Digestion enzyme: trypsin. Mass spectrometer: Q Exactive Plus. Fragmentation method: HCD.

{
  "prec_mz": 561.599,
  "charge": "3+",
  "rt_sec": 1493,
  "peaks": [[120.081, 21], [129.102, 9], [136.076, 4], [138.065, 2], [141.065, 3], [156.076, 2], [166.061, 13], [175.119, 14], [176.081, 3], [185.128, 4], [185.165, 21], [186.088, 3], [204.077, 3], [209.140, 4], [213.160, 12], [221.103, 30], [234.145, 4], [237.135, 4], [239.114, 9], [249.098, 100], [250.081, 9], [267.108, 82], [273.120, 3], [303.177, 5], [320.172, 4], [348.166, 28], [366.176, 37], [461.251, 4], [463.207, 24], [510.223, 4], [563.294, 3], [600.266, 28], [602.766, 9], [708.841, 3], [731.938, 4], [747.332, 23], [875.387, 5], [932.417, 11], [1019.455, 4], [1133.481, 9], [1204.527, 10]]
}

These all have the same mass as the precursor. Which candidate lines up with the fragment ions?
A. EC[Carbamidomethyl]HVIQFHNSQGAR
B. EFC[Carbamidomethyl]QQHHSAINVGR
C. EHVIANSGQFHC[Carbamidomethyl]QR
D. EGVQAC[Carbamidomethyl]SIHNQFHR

(C)
The b and y ion matches total 2 for A, 1 for B, 15 for C and 1 for D.

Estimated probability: 0.99
Peak assignments:
Imm-F 120.081
y1 175.119
IA internal 185.128
VI-CO internal 185.165
AN internal 186.088
HV-CO internal 209.140
VI internal 213.160
HV internal 237.135
a2 239.114
b2-H2O 249.098
b2 267.108
ANS internal 273.120
y2 303.177
b3-H2O 348.166
b3 366.176
b4-H2O 461.251
y3 463.207
y8++ 510.223
y4 600.266
y10++ 602.766
y12++ 708.841
y5 747.332
y6 875.387
y7 932.417
y8 1019.455
y9 1133.481
y10 1204.527